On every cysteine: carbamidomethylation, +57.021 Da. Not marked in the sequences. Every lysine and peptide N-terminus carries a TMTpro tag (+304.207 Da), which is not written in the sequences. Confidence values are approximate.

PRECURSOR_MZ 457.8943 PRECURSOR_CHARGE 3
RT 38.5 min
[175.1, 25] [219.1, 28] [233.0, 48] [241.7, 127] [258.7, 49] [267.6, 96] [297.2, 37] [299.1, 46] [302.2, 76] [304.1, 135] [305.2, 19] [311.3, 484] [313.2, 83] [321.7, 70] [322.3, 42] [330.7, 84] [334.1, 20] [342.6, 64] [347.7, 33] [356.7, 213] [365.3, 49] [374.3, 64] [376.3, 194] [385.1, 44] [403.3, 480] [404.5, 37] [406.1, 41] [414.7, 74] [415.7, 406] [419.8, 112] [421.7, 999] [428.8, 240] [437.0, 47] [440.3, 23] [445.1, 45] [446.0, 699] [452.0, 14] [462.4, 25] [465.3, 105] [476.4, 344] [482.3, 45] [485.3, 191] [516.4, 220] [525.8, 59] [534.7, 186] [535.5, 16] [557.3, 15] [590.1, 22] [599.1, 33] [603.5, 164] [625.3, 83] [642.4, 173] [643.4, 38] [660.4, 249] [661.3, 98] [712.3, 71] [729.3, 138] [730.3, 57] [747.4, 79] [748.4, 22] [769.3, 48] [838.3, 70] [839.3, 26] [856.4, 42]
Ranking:
1) CCSGSLVER	99%
Modifications: only the fixed ones | Elemental formula: C48[13C]7H95N15[15N]2O19S2 | Monoisotopic mass: 1370.6607 Da | Backbone bonds with an ion: 7 of 8 | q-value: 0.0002 | Protein match: Albumin (Alb, P07724) | Protein's organism: Mus musculus
Peak identities: y(3) = 403.3, b(6)-H2O++ = 476.4, y(6) = 660.4, b(5)++ = 428.8, y(4) = 516.4, b(3)++ = 356.7, b(4)-H2O++ = 376.3, b(6)++ = 485.3, b(7)++ = 534.7, y(6)-H2O = 642.4, y(5) = 603.5, y(2) = 304.1, b(5)-H2O++ = 419.8, b(1) = 465.3, y(6) isotope = 661.3, y(6)++ = 330.7, b(2)++ = 313.2, b(2) = 625.3, y(7) = 747.4, y(5)++ = 302.2, b(3) = 712.3, y(7)++ = 374.3, y(4)++ = 258.7, b(4) = 769.3, b(5) = 856.4, y(3) isotope = 404.5, y(7) isotope = 748.4

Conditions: Derived from Mus musculus. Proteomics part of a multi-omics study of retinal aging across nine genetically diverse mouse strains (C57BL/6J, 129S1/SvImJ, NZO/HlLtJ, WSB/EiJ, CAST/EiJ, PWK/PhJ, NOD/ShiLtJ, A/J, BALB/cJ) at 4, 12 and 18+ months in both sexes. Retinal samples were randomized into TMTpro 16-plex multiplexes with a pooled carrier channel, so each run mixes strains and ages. Sample details: material: retina; mixed conditions: nine mouse strains at 4, 12 and 18 months, both sexes, plus pooled carrier channel. The digest was prepared with trypsin. Fragmentation was carried out by CID, with Orbitrap Eclipse as the instrument. Low-resolution MS/MS; allow 0.5 m/z on fragment masses.